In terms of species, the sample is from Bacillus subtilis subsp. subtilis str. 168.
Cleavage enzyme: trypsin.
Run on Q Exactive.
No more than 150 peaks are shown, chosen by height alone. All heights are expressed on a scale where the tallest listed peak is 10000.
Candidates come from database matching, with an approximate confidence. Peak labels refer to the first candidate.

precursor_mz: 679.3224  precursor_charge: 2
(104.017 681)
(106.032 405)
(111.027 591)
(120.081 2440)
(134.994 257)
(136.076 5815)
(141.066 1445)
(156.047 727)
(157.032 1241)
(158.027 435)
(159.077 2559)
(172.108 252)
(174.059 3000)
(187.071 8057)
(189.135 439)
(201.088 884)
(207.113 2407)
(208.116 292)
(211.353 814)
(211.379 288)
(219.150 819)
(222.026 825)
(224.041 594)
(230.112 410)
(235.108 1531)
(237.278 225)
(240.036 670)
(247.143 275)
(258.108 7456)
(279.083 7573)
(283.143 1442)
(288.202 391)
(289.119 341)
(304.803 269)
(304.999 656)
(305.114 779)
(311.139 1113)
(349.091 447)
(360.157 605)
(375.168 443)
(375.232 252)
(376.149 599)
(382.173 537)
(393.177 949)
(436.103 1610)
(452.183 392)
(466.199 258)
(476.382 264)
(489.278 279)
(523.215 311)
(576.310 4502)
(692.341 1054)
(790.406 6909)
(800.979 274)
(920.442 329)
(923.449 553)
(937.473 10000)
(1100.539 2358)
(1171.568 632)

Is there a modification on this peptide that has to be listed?
Yes, the peptide carries methylation on R12.

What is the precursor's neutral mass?
1356.630 Da; that is (m/z − 1.00728) times 2.

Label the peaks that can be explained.
y1 +R[Methyl] at 189.135, y2 +V at 288.202, y3 +S at 375.232, y4 +N at 489.278, y5 +S at 576.310, y7 +VD at 790.406, y8 +F at 937.473, y9 +Y at 1100.539, y10 +A at 1171.568, b2 +GE at 187.071, b3 +A at 258.108, y1-NH3 at 172.108, y8-NH3 at 920.442, a2 at 159.077, a3 at 230.112, int(EA) at 201.088, int(AY-CO) at 207.113, int(FV-CO) at 219.150, int(AY) at 235.108, int(FV) at 247.143, int(YF-CO) at 283.143, int(YF) at 311.139, int(AYF) at 382.173, imm(F) at 120.081, imm(Y) at 136.076, int(AY-CO) 13C at 208.116

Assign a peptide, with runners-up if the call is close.
GEAYFVDSNSVR[Methyl]
Estimated probability: 0.90
Not ruled out: nothing close